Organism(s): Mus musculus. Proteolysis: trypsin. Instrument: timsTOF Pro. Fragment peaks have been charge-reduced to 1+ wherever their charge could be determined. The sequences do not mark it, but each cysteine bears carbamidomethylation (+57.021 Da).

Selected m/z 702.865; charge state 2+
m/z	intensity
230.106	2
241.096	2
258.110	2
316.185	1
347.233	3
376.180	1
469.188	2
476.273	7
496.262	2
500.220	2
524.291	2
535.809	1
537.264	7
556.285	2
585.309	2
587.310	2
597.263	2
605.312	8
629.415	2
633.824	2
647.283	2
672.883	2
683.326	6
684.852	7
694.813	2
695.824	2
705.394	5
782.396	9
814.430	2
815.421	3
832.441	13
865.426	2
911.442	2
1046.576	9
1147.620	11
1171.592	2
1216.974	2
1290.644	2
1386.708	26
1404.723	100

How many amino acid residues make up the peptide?
Residues: 11.

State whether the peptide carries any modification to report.
Yes, as follows: hydroxyisobutyrylation on K4.

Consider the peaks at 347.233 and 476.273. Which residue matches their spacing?
The observed gap, 129.040, agrees with the residue mass of glutamate (E), 129.043.

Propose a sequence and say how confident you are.
EQTK(hib)QVEELSK, good

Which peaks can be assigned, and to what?
b2	258.11
y3	347.23
y4	476.27
y5-H2O	587.31
y5	605.31
b5-H2O	683.33
b6-H2O	782.40
y7-H2O	814.43
y7-NH3	815.42
y7	832.44
b7-H2O	911.44
y8	1046.58
y9	1147.62
b9	1171.59
precursor	1404.72

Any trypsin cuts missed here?
The peptide contains none.

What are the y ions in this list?
y3, y4, y5, y7, y8 and y9.

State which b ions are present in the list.
b2 and b9.